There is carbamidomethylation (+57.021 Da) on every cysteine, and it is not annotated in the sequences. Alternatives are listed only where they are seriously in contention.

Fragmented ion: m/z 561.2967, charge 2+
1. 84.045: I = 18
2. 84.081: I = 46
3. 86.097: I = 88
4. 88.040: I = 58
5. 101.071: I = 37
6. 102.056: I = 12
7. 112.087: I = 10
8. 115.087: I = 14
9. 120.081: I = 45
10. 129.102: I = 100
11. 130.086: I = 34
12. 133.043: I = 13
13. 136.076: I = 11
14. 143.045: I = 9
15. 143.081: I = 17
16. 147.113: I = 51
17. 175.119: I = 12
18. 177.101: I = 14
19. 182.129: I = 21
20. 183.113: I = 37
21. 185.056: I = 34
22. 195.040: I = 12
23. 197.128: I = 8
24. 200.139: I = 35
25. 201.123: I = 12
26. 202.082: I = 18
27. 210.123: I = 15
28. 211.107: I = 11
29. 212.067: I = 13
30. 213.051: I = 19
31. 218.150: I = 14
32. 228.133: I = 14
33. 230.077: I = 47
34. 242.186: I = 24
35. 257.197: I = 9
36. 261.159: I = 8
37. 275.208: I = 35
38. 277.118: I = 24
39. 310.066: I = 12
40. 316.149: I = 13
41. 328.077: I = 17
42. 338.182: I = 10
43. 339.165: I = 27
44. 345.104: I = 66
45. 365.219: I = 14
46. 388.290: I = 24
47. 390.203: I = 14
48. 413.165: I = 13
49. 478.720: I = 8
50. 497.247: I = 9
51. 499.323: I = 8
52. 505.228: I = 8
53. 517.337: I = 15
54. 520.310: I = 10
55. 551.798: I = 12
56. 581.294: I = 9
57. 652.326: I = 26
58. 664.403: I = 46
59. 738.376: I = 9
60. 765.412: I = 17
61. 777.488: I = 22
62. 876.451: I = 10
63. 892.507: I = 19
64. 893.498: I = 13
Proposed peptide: DNDLFELKK (0.99)
PTMs: none | Theoretical neutral mass: 1120.5764 Da | Precursor mass error: +2.1 ppm | Explained intensity: 61% | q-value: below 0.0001 | From protein: SapC surface layer protein (CCNA_00215, A0A0H3C4Q7) | Precursor neutral mass: 1120.579 Da
Identified fragments: [(129.102, "y1-H2O"), (86.097, "imm L/I"), (345.104, "b3"), (88.040, "a1"), (147.113, "y1"), (230.077, "b2"), (84.081, "imm K-NH3"), (664.403, "y5"), (120.081, "imm F"), (275.208, "y2"), (130.086, "y1-NH3"), (277.118, "internal FE"), (388.290, "y3"), (242.186, "internal LK"), (777.488, "y6"), (213.051, "b2-NH3"), (892.507, "y7"), (202.082, "a2"), (84.045, "imm E-H2O"), (328.077, "b3-NH3"), (517.337, "y4"), (390.203, "internal LFE"), (212.067, "b2-H2O"), (102.056, "imm E"), (257.197, "y2-H2O"), (505.228, "internal DLFE"), (499.323, "y4-H2O"), (261.159, "internal LF")]
Probable co-eluting peptide: QVQIATDFAK [z=2] - y2 218.150, b2 228.133, y3 365.219, y5 581.294, y6 652.326, y7 765.412

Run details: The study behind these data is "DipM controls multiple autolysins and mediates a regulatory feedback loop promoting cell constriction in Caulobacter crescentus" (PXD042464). The analysed material came from Caulobacter vibrioides. Proteins were proteolysed with trypsin. Which instrument and fragmentation? Q Exactive Plus and HCD.